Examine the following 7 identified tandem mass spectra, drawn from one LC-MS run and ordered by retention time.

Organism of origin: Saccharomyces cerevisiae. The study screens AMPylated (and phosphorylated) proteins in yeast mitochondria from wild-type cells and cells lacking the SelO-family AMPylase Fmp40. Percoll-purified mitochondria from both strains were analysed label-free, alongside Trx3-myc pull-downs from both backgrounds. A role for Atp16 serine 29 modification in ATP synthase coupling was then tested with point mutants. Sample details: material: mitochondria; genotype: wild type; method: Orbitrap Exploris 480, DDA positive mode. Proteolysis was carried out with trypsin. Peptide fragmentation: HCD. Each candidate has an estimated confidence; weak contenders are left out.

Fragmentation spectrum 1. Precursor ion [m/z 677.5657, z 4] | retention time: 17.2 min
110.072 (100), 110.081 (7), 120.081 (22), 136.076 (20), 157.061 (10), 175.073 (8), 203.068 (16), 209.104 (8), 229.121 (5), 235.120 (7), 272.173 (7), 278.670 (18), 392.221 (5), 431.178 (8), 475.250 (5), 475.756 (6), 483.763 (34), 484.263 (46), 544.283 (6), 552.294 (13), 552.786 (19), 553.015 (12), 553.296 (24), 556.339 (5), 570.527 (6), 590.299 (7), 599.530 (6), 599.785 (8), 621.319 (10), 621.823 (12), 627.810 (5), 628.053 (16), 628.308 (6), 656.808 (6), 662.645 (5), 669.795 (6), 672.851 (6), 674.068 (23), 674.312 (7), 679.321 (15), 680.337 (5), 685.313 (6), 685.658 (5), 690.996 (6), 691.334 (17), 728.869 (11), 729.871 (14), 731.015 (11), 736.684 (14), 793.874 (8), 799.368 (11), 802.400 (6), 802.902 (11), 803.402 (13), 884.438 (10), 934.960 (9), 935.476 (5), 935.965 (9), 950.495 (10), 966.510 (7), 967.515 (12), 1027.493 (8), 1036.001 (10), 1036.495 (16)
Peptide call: SDLDAHSDTYFNTHHPSPEQRPR, probability 90%
Elemental formula: C115H167N37O40
Precursor neutral mass: 2706.234 Da
Residues the ladder does not order: S1-D2, L3-D4, A5-H14, P16-E19, Q20-R21, P22-R23
Peak identities: 110.072 (imm. H), 120.081 (imm. F), 136.076 (imm. Y), 175.073 (a2), 203.068 (b2), 272.173 (y2), 278.670 (y4²⁺), 431.178 (b4), 475.250 (y8-NH3²⁺), 483.763 (y8²⁺), 552.294 (y9²⁺), 556.339 (y4), 966.510 (y8)

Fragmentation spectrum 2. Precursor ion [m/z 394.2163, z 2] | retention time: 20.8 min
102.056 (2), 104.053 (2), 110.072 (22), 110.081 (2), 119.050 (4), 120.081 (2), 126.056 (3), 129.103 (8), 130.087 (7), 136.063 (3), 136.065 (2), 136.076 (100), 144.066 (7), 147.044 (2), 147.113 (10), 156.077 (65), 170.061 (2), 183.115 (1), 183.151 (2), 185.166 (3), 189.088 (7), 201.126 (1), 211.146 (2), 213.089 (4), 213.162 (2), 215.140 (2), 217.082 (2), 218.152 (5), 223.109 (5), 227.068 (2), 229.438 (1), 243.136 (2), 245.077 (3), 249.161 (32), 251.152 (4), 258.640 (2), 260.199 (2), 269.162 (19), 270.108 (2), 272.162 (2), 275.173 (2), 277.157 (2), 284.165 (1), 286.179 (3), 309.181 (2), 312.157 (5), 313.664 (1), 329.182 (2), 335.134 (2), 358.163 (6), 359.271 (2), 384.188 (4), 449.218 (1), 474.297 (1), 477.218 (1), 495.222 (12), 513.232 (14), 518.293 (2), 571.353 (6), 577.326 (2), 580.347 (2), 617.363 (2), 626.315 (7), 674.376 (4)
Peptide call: DTPDVLK, probability 90%
Elemental formula: C34H58N8O13
Precursor neutral mass: 786.418 Da
Residues the ladder does not order: D1-T2
Peak identities: 129.103 (y1-H2O), 130.087 (y1-NH3), 147.113 (y1), 189.088 (a2), 217.082 (b2), 260.199 (y2), 286.179 (y5²⁺), 359.271 (y3), 474.297 (y4), 571.353 (y5)

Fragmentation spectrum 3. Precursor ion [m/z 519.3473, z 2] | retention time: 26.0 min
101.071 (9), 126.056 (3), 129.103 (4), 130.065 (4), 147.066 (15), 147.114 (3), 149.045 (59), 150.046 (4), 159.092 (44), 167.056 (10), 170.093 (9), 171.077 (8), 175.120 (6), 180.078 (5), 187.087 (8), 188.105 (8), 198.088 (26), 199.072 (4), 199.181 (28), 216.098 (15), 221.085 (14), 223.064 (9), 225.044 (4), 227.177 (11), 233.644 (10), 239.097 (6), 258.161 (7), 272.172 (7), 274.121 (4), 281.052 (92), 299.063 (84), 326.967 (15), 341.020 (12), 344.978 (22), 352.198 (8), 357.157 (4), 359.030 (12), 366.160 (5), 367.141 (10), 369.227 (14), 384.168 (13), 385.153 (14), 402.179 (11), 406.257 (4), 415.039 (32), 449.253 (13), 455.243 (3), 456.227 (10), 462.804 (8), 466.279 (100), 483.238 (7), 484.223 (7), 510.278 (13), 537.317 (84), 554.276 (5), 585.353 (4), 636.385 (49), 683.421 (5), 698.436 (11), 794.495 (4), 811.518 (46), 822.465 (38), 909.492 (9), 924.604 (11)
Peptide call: IILLRPNAK, probability 90%
Elemental formula: C48H88N14O11
Precursor neutral mass: 1036.680 Da
Residues the ladder does not order: R5-A8
Peak identities: 129.103 (y1-H2O), 147.114 (y1), 199.181 (a2), 227.177 (b2), 406.257 (y7²⁺), 462.804 (y8²⁺), 585.353 (y5), 698.436 (y6), 794.495 (y7-NH3), 811.518 (y7), 924.604 (y8)

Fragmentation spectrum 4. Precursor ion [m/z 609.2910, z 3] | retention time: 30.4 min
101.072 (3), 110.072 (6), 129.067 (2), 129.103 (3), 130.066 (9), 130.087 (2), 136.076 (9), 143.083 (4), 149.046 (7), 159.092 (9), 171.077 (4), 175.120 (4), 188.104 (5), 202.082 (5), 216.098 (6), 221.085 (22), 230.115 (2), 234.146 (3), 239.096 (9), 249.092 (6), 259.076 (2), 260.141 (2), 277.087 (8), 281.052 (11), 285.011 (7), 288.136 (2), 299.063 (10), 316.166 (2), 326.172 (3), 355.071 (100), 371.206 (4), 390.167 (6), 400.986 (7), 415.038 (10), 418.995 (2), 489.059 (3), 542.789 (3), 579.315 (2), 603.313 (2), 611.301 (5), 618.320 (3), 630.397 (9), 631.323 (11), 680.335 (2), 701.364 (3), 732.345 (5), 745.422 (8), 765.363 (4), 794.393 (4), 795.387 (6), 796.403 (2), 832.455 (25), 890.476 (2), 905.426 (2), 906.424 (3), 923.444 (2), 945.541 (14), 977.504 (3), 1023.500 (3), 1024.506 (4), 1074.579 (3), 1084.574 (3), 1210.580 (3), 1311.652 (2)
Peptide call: NTSNVTWTQYPYHSK, probability 90%
Elemental formula: C82H116N22O26
Precursor neutral mass: 1824.851 Da
Residues the ladder does not order: N1-T2, S3-W7, T8-Q9, P11-Y12, S14-K15
Peak identities: 101.072 (imm. Q), 110.072 (imm. H), 129.103 (y1-H2O), 130.087 (y1-NH3), 136.076 (imm. Y), 159.092 (imm. W), 188.104 (a2), 216.098 (b2), 234.146 (y2), 316.166 (y5²⁺), 371.206 (y3), 631.323 (y5), 794.393 (y6), 905.426 (y7-NH3), 1023.500 (y8)

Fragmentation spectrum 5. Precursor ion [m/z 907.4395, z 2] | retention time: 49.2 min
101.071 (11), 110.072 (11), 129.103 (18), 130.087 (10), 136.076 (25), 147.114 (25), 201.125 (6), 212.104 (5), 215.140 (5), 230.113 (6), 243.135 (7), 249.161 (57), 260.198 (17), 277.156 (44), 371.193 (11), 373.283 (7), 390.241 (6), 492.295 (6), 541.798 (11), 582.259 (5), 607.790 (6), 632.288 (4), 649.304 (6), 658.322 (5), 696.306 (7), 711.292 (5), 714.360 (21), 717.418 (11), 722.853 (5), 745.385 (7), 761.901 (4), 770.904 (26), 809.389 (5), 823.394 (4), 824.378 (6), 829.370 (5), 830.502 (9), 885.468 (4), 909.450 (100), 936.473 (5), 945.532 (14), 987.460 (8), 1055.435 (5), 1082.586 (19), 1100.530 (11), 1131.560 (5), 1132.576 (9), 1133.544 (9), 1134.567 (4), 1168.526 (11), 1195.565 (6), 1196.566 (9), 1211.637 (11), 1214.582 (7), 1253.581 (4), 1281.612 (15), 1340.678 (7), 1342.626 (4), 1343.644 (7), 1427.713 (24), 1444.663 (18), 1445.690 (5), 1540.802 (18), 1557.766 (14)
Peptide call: LEQTFGSELLNSM[Oxidation]SNK, probability 90%
Elemental formula: C76H124N20O29S
Precursor neutral mass: 1812.864 Da
Residues the ladder does not order: L1-E2, G6-L9, S12-N15
Peak identities: 101.071 (imm. Q), 129.103 (y1-H2O), 130.087 (y1-NH3), 147.114 (y1), 215.140 (a2), 243.135 (b2), 371.193 (b3), 582.259 (y5), 658.322 (b6-H2O), 696.306 (y6), 745.385 (y7-CH4SO), 809.389 (y7), 1195.565 (y11), 1342.626 (y12)

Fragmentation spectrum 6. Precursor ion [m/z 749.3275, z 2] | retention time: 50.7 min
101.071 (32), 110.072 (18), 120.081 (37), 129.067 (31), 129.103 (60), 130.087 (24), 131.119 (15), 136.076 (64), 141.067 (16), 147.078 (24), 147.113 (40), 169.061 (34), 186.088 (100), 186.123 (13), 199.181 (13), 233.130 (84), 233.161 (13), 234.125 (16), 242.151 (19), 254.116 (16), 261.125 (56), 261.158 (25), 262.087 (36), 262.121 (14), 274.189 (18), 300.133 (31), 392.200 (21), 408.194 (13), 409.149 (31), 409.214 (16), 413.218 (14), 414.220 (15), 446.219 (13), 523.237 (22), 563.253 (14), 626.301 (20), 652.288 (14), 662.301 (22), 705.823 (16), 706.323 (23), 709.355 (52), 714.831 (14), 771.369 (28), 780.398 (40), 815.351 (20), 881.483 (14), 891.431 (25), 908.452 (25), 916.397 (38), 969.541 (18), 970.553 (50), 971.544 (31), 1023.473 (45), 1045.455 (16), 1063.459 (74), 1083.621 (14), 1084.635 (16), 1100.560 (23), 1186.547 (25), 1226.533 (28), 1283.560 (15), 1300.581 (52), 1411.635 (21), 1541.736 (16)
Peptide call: SSPYFTYEMMNK, probability 99%
Elemental formula: C67H96N14O21S2
Precursor neutral mass: 1496.640 Da
Residues the ladder does not order: none
Peak identities: 120.081 (imm. F), 129.103 (y1-H2O), 130.087 (y1-NH3), 136.076 (imm. Y), 147.078 (a2), 147.113 (y1), 254.116 (b3-H2O), 261.158 (y2), 392.200 (y3), 408.194 (int. PYF), 523.237 (y4), 652.288 (y5), 662.301 (y10²⁺), 705.823 (y11²⁺), 706.323 (y11²⁺ iso1), 815.351 (y6), 916.397 (y7), 1045.455 (y8-H2O), 1063.459 (y8), 1226.533 (y9)

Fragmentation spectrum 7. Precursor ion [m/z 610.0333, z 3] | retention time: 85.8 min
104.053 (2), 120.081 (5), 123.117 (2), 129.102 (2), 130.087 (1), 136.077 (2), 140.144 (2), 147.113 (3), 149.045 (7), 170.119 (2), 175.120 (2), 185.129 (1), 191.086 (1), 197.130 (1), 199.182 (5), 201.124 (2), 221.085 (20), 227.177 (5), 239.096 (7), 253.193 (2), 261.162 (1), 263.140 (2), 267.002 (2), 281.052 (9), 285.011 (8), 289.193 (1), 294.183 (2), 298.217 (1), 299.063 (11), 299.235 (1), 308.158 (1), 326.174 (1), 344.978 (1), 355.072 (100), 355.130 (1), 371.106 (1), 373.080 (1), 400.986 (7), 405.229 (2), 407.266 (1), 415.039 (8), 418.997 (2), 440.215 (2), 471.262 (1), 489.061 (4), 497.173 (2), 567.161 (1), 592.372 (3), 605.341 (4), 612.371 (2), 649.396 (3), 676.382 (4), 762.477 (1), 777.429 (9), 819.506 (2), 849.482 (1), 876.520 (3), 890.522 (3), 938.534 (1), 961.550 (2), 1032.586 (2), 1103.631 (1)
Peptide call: IIVGSAALAAAITASIMVR, probability 90%
Elemental formula: C81H146N22O23S
Precursor neutral mass: 1827.078 Da
Residues the ladder does not order: V3-A7, S15-I16, M17-V18
Peak identities: 104.053 (imm. M), 175.120 (y1), 199.182 (a2), 227.177 (b2), 405.229 (y3), 605.341 (y5), 612.371 (b7), 676.382 (y6), 777.429 (y7), 849.482 (y18-NH3²⁺), 890.522 (y8), 961.550 (y9), 1032.586 (y10), 1103.631 (y11)